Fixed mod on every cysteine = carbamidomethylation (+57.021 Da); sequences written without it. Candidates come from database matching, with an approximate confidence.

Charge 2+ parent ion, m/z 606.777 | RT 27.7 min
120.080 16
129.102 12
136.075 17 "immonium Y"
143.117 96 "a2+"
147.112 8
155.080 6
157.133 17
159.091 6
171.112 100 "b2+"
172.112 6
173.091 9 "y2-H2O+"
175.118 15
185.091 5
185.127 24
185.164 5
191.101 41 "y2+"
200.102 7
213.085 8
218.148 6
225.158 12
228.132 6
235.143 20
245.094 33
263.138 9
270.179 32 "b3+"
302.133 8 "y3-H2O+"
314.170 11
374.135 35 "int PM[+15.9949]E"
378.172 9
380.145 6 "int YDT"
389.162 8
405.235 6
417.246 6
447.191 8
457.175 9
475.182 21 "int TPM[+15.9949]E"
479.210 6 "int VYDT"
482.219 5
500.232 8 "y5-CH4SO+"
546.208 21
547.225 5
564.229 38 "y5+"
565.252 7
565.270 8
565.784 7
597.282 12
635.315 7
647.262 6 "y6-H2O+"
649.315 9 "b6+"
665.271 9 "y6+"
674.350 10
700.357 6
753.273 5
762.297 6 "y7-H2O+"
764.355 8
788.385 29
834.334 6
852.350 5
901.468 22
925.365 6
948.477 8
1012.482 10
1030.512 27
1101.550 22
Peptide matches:
- AVVYDTPM[+15.9949]ETA	almost certain
PTMs: oxidation on M8
Molecular formula: C52H81N11O20S
Matched intensity: 46%
Bonds covered: 5 of 10
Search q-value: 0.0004
Neutral mass: 1211.539 Da
Residues whose order the peaks leave open: A1-V2, Y4-D5, P7-E9, T10-A11

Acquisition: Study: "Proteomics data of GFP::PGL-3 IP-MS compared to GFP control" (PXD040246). Species sampled: Caenorhabditis elegans. The sample: material: embryos; treatment: heat stress (26 °C); extract: GFP-Trap immunoprecipitation. Protein cleavage by trypsin. How were the spectra acquired? On Orbitrap Exploris 480, using HCD.